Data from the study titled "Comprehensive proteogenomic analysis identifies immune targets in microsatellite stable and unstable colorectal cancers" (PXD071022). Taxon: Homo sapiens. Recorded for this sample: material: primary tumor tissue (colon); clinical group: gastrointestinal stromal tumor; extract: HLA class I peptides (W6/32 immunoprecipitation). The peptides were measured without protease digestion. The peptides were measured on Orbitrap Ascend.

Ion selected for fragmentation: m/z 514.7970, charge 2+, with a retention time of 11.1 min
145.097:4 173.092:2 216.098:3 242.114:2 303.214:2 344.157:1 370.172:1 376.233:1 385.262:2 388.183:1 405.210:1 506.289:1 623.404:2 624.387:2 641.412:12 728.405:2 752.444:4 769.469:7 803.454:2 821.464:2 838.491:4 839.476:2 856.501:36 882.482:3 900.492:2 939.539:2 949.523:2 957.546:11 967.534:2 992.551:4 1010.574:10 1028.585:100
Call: ATSQQPLRK
Conf.: almost certain, 99%
PTMs: none; Formula: C43H77N15O14; Matched intensity: 86%; Protein: Septin-8 (SEPTIN8, Q92599); Residues: 415-423; Measured neutral mass: 1027.579 Da
Peaks accounted for: [(303.214, "y2"), (641.412, "y5"), (769.469, "y6"), (856.501, "y7"), (957.546, "y8"), (173.092, "b2"), (388.183, "b4"), (882.482, "b8"), (624.387, "y5-NH3"), (752.444, "y6-NH3"), (838.491, "y7-H2O"), (839.476, "y7-NH3"), (939.539, "y8-H2O"), (242.114, "b3-H2O"), (370.172, "b4-H2O"), (145.097, "a2"), (506.289, "parent-NH3 2+"), (1028.585, "parent"), (216.098, "internal SQ"), (344.157, "internal SQQ")]